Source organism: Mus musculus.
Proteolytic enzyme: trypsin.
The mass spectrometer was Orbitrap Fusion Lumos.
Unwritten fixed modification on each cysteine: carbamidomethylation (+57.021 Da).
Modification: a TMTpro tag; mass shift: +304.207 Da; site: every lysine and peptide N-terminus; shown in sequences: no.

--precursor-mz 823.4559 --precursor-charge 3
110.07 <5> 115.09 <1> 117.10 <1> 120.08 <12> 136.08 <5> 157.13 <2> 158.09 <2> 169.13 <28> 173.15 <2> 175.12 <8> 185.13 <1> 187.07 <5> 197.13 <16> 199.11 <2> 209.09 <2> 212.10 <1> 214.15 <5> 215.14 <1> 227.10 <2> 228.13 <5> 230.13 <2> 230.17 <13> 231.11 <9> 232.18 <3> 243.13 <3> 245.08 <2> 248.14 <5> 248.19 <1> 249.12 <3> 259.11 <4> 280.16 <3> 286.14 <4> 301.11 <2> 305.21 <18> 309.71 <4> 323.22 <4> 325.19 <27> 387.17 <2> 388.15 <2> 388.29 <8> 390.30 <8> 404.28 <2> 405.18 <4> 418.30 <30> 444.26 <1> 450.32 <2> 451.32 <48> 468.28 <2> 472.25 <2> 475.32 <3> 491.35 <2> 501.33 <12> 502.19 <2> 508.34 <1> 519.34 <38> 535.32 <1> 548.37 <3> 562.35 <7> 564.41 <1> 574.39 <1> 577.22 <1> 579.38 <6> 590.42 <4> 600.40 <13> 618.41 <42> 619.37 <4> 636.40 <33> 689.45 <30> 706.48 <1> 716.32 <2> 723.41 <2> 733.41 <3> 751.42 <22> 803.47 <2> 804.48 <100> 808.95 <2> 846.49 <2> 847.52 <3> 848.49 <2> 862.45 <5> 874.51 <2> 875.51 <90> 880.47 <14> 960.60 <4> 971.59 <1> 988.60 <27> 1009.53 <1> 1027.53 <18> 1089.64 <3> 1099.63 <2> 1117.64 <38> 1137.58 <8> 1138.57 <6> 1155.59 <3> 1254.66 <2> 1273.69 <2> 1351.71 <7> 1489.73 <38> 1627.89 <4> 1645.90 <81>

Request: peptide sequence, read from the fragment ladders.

From precursor m/z 823.4559 and charge 3+, the neutral mass comes to 2467.346 Da.

The y-ion series, read from the C-terminus, with a start of 19.018 (water plus a proton):
y1 451.32: +432.30 = K(+304.21)
y2 579.38: +128.06 = Q
y3 636.40: +57.02 = G
y4 751.42: +115.02 = D
y5 880.47: +129.05 = E
y6 1027.53: +147.06 = F
y7 1155.59: +128.06 = Q
y8 1254.66: +99.07 = V
y9 1351.71: +97.05 = P
Intact peptide (MH+) less the final y ion: 1116.64 = a gap, not read here

Start at 1.007 (a proton) and follow the b series from the N-terminus:
b1 418.30: +417.29 = L/I with the terminal +304.21
b2 519.34: +101.04 = T
b3 618.41: +99.07 = V
b4 689.45: +71.04 = A
b5 804.48: +115.03 = D
b6 875.51: +71.03 = A
b7 988.60: +113.09 = L/I
b8 1117.64: +129.04 = E

Assigned peptide LTVADALEPVQFEDGQK, theoretical mass 2467.346 Da. These steps cannot tell L from I.

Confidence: 99%
Ion assignments: {"immonium F": 120.08, "internal AL-CO": 157.13, "internal PV-CO": 169.13, "internal AL": 185.13, "internal AD": 187.07, "internal PV": 197.13, "internal EP-CO": 199.11, "internal EP-H2O": 209.09, "internal LE-CO": 215.14, "internal EP": 227.10, "internal VQ": 228.13, "internal LE": 243.13, "internal ED": 245.08, "internal VAD": 286.14, "internal DGQ": 301.11, "cleaved tag": 305.21, "internal PVQ": 325.19, "internal QFE-H2O": 387.17, "a1+": 390.30, "internal QFE": 405.18, "b1+": 418.30, "y1+": 451.32, "internal PVQF": 472.25, "a2+": 491.35, "b2-H2O+": 501.33, "b2+": 519.34, "y2-NH3+": 562.35, "y2+": 579.38, "a3+": 590.42, "b3-H2O+": 600.40, "b3+": 618.41, "y3-NH3+": 619.37, "y3+": 636.40, "b4+": 689.45, "internal PVQFED": 716.32, "y4-H2O+": 733.41, "y4+": 751.42, "b5+": 804.48, "a6+": 847.52, "y5-H2O+": 862.45, "b6+": 875.51, "y5+": 880.47, "a7+": 960.60, "b7+": 988.60, "y6-H2O+": 1009.53, "y6+": 1027.53, "a8+": 1089.64, "b8-H2O+": 1099.63, "b8+": 1117.64, "y7-H2O+": 1137.58, "y7-NH3+": 1138.57, "y7+": 1155.59, "y8+": 1254.66, "y9+": 1351.71}